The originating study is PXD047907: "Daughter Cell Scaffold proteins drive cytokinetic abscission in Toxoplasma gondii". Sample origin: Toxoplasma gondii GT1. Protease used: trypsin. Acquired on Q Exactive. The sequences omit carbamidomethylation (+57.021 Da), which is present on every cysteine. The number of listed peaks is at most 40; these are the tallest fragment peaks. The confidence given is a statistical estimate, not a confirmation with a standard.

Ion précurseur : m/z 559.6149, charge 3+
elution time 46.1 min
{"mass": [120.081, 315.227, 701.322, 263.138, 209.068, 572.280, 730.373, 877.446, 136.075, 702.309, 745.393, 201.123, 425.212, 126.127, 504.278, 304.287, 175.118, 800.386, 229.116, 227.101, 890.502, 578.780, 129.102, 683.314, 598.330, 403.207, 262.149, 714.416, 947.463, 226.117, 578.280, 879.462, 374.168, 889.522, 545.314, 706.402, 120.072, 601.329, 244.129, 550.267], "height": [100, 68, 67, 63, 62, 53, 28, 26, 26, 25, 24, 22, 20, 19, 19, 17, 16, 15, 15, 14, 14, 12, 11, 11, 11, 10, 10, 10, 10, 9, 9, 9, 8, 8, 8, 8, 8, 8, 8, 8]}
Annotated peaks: [(120.081, "imm(F)"), (136.075, "imm(Y)"), (175.118, "y1"), (201.123, "int DL-CO"), (226.117, "b2-H2O"), (227.101, "b2-NH3"), (229.116, "int DL"), (244.129, "b2"), (262.149, "y2"), (374.168, "int FPE"), (425.212, "y3"), (504.278, "b4"), (572.280, "y4"), (578.280, "y9-H2O^2+"), (578.780, "y9-H2O^2+ M+1"), (601.329, "b5"), (683.314, "y5-H2O"), (701.322, "y5"), (730.373, "b6"), (800.386, "y6"), (877.446, "b7"), (947.463, "y7")]
Best match: KDLFPEFVEFYSR, probability 0.99
PTMs: none | Precursor mass error: -1.0 ppm | Bonds covered: 10 of 12 | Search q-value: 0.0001 | From protein: Alpha-1,4 glucan phosphorylase (TGGT1_310670, S7UT34) | Position in protein: 507-519 | Species: Toxoplasma gondii | Order not fixed by the main ion series: K1-D2, L3-F4